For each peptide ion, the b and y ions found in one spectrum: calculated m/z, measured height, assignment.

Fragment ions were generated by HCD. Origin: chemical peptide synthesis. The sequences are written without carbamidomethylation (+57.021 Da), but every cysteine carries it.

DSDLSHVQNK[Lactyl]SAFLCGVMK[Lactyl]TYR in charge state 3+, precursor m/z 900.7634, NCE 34
```text
'175.119' '999' [y1+]
'338.182' '380' [y2+]
'439.230' '168' [y3+]
'598.781' '190' [b10++]
'639.346' '118' [y4+]
'770.387' '280' [y5+]
'882.395' '134' [b8+]
'887.907' '166' [b15++]
'926.476' '384' [y7+]
'1354.623' '116' [b12+]
```

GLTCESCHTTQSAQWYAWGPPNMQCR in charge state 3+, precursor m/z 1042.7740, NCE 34
```text
'171.113' '87' [b2+]
'175.119' '459' [y1+]
'335.150' '82' [y2+]
'451.702' '250' [y7++]
'594.249' '65' [y4+]
'805.344' '315' [y6+]
'847.372' '89' [y13++]
'902.397' '644' [y7+]
'959.419' '999' [y8+]
'1046.403' '74' [b9+]
'1145.498' '386' [y9+]
'1216.535' '382' [y10+]
'1275.509' '71' [b11+]
'1379.598' '225' [y11+]
'1561.637' '74' [b14+]
```

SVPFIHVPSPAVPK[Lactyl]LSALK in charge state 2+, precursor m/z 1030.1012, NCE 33
```text
'147.113' '134' [y1+]
'260.197' '69' [y2+]
'284.160' '41' [b3+]
'418.266' '62' [y4+]
'531.350' '41' [y5+]
'544.313' '49' [b5+]
'681.372' '253' [b6+]
'780.440' '261' [b7+]
'828.519' '615' [y7+]
'1095.677' '179' [y10+]
'1231.683' '94' [b12+]
'1279.762' '999' [y12+]
'1378.830' '100' [y13+]
'1515.889' '131' [y14+]
```

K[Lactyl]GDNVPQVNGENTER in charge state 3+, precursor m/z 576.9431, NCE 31
```text
'175.119' '634' [y1+]
'258.145' '296' [b2+]
'304.162' '118' [y2+]
'455.735' '14' [b8++]
'487.215' '481' [b4+]
'512.757' '29' [b9++]
'519.252' '155' [y4+]
'541.267' '533' [b10++]
'572.273' '191' [y10++]
'586.283' '999' [b5+]
'648.295' '161' [y5+]
'683.336' '152' [b6+]
'705.316' '403' [y6+]
'777.855' '54' [b14++]
'811.394' '277' [b7+]
'819.359' '694' [y7+]
'918.428' '369' [y8+]
'1024.506' '44' [b9+]
```

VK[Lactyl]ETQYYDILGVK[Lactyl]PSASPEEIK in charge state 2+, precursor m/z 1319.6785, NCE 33
```text
'147.113' '472' [y1+]
'260.197' '392' [y2+]
'300.192' '464' [b2+]
'389.239' '240' [y3+]
'429.234' '372' [b3+]
'518.282' '316' [y4+]
'1012.515' '377' [b17++]
'1157.605' '747' [y10+]
'1256.673' '328' [y11+]
'1313.695' '999' [y12+]
'1382.684' '141' [b11+]
'1426.779' '403' [y13+]
```

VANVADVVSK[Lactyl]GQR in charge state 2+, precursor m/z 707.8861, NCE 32
```text
'171.113' '251' [b2+]
'175.119' '487' [y1+]
'285.156' '877' [b3+]
'303.178' '51' [y2+]
'360.199' '219' [y3+]
'373.711' '12' [y6++]
'384.224' '184' [b4+]
'455.261' '81' [b5+]
'560.315' '76' [y4+]
'565.812' '7' [y10++]
'570.288' '117' [b6+]
'647.347' '365' [y5+]
'658.352' '513' [y12++]
'669.357' '32' [b7+]
'746.416' '483' [y6+]
'768.425' '19' [b8+]
'845.484' '284' [y7+]
'855.457' '3' [b9+]
'960.511' '638' [y8+]
'1031.548' '999' [y9+]
'1055.573' '9' [b10+]
'1112.595' '8' [b11+]
'1130.616' '140' [y10+]
'1240.653' '2' [b12+]
'1244.659' '60' [y11+]
'1315.696' '14' [y12+]
```

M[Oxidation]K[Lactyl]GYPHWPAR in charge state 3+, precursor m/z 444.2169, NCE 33
```text
'172.108' '19' [y3++]
'175.119' '290' [y1+]
'246.156' '43' [y2+]
'265.148' '11' [y4++]
'333.152' '16' [b5++]
'333.677' '249' [y5++]
'343.209' '999' [y3+]
'348.159' '72' [b2+]
'382.204' '410' [y6++]
'401.681' '18' [b6++]
'405.180' '60' [b3+]
'463.735' '35' [y7++]
'492.246' '64' [y8++]
'529.288' '756' [y4+]
'568.244' '119' [b4+]
'592.304' '30' [y9++]
'665.296' '110' [b5+]
'666.347' '169' [y5+]
'763.400' '242' [y6+]
'802.355' '32' [b6+]
'926.463' '19' [y7+]
'983.485' '16' [y8+]
```

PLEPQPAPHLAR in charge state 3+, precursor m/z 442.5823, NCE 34
```text
'175.119' '226' [y1+]
'211.144' '257' [b2+]
'246.156' '63' [y2+]
'248.653' '91' [y4++]
'297.180' '251' [y5++]
'332.698' '48' [y6++]
'340.187' '291' [b3+]
'359.240' '134' [y3+]
'381.224' '64' [y7++]
'437.239' '107' [b4+]
'496.299' '131' [y4+]
'565.298' '287' [b5+]
'593.352' '789' [y5+]
'664.389' '114' [y6+]
'761.442' '999' [y7+]
'889.500' '47' [y8+]
'986.553' '80' [y9+]
```